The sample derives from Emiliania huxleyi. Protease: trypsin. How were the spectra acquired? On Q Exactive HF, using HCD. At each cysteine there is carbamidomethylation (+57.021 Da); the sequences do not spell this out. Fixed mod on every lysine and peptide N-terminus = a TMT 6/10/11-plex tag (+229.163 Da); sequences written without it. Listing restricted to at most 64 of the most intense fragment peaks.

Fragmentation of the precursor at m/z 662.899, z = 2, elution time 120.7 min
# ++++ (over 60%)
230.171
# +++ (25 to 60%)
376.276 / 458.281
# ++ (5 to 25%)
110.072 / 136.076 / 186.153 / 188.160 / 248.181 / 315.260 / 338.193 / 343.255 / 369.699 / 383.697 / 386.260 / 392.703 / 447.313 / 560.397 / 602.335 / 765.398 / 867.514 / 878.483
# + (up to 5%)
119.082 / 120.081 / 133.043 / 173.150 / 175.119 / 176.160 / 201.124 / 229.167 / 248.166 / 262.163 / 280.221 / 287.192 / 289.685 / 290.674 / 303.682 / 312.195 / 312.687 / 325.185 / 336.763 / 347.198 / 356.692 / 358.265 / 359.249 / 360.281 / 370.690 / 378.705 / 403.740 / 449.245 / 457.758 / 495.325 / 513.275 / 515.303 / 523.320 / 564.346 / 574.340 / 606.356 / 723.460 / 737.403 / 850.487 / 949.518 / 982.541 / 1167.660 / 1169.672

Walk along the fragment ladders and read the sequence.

Converting the precursor at m/z 662.899 (2+) to neutral mass gives 1323.783 Da.

We read the y series from the C-terminus, starting from water plus a proton (19.018):
y1 376.276: +357.258 = K(+229.16)
y2 447.313: +71.037 = A
y3 560.397: +113.084 = L/I
y4 723.460: +163.063 = Y
y6 867.514: +144.054 = a gap that may be G + S (this step gives no order)
y7 982.541: +115.027 = D
Step from the last y ion to MH+: 342.25 = L/I with the terminal +229.16

Take a proton (1.007) as the start and read the b series from the N-terminus:
b1 343.255: +342.248 = L/I with the terminal +229.16
b2 458.281: +115.026 = D
b3 515.303: +57.022 = G
b4 602.335: +87.032 = S
b5 765.398: +163.063 = Y
b6 878.483: +113.085 = L/I
b7 949.518: +71.035 = A
End of the b ladder to MH+ - H2O: 357.26 = K(+229.16)

Peptide: LDGSYLAK | calculated mass: 1323.780 Da. The masses do not tell L from I, so that choice is not read from the ladders.

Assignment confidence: 0.99
Annotated peaks: {"376.276": "y1+", "447.313": "y2+", "560.397": "y3+", "723.460": "y4+", "867.514": "y6+", "982.541": "y7+", "343.255": "b1+", "458.281": "b2+", "515.303": "b3+", "602.335": "b4+", "765.398": "b5+", "878.483": "b6+", "949.518": "b7+", "358.265": "y1-H2O+", "359.249": "y1-NH3+", "850.487": "y6-NH3+", "315.260": "a1+", "574.340": "a4+", "737.403": "a5+", "136.076": "immonium Y", "230.171": "tag ion"}